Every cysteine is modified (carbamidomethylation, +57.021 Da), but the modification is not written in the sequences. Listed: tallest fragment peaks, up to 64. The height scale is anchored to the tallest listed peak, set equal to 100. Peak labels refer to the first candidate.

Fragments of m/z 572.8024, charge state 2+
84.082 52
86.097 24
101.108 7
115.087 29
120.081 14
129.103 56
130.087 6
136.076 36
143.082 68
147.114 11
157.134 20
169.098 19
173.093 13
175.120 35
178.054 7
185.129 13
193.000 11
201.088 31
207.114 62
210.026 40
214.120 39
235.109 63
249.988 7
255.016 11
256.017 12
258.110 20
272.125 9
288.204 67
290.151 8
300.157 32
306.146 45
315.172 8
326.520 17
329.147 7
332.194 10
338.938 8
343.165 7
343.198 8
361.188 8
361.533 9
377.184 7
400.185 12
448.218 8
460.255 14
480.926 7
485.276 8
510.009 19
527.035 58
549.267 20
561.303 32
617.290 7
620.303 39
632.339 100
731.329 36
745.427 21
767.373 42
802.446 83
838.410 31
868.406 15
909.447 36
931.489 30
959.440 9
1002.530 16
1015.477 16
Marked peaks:
y1 +R: 175.120
y2 +L: 288.204
y4 +GD: 460.255
y5 +T: 561.303
y6 +A: 632.339
y7 +I: 745.427
y8 +G: 802.446
y9 +E: 931.489
y10 +A: 1002.530
b2 +AA: 143.082
b3 +A: 214.120
b4 +E: 343.165
b5 +G: 400.185
a2: 115.087
internal AEG: 258.110
internal AAE: 272.125
internal EGI: 300.157
internal AAEG: 329.147
internal GIAT: 343.198
imm L/I: 86.097
First choice: AAAEGIATGDLR
Certainty: 0.99
Calculated monoisotopic mass: 1143.5884 Da
Error: +1.6 ppm
Bond coverage: 9 of 11
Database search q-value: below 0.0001
Neutral mass: 1143.590 Da
Likely interfering peptide: AYAAFATSADR (2+, m/z 572.27): b2 235.109, b3 306.146, y3 361.188, b4 377.184, y4 448.218, y5 549.267, y6 620.303, y7 767.373, y8 838.410, y9 909.447

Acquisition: Digestion was done with trypsin. For these measurements the instrument was Q Exactive.